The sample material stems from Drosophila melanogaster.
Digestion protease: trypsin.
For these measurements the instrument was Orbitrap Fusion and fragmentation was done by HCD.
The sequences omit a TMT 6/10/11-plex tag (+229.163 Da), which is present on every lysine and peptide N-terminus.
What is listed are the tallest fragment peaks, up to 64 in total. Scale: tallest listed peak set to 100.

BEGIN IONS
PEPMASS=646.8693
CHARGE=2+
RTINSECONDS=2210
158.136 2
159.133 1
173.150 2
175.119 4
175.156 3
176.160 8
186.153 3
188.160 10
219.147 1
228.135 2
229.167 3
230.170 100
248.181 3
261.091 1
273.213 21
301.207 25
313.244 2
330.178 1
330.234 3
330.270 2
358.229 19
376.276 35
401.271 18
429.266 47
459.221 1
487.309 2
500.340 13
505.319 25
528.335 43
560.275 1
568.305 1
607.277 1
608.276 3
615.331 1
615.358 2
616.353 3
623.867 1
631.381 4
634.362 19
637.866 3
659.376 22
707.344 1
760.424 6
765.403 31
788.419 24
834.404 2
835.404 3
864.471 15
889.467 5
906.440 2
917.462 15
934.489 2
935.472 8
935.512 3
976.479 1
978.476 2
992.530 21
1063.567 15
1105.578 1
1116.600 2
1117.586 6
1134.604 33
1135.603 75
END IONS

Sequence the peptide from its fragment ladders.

The precursor has m/z 646.8693 and charge 2+, which gives a neutral mass of 1291.724 Da.

The y ladder begins at 19.018 (water plus a proton) and is read from the C-terminus:
y1 376.276: +357.258 = K(+229.16)
y2 505.319: +129.043 = E
y3 634.362: +129.043 = E
y4 765.403: +131.041 = M
y5 864.471: +99.068 = V
y6 935.512: +71.041 = A
y7 992.530: +57.018 = G
MH+ minus the last y ion: 300.20 = A with the terminal +229.16

We read the b series from the N-terminus, starting from a proton (1.007):
b1 301.207: +300.200 = A with the terminal +229.16
b2 358.229: +57.022 = G
b3 429.266: +71.037 = A
b4 528.335: +99.069 = V
b5 659.376: +131.041 = M
b6 788.419: +129.043 = E
b7 917.462: +129.043 = E
Difference between MH+ less water and the last b ion: 357.26 = K(+229.16)

The matched peptide is AGAVMEEK, calculated mass 1291.721 Da.

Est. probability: 0.99
Peak identities: 228.135 -> internal GAV | 230.170 -> cleaved tag | 261.091 -> internal ME | 273.213 -> a1 | 301.207 -> b1 | 330.234 -> a2 | 358.229 -> b2 | 376.276 -> y1 | 401.271 -> a3 | 429.266 -> b3 | 487.309 -> y2-H2O | 500.340 -> a4 | 505.319 -> y2 | 528.335 -> b4 | 616.353 -> y3-H2O | 631.381 -> a5 | 634.362 -> y3 | 637.866 -> prec-H2O++ | 659.376 -> b5 | 760.424 -> a6 | 765.403 -> y4 | 788.419 -> b6 | 864.471 -> y5 | 889.467 -> a7 | 917.462 -> b7 | 935.512 -> y6 | 992.530 -> y7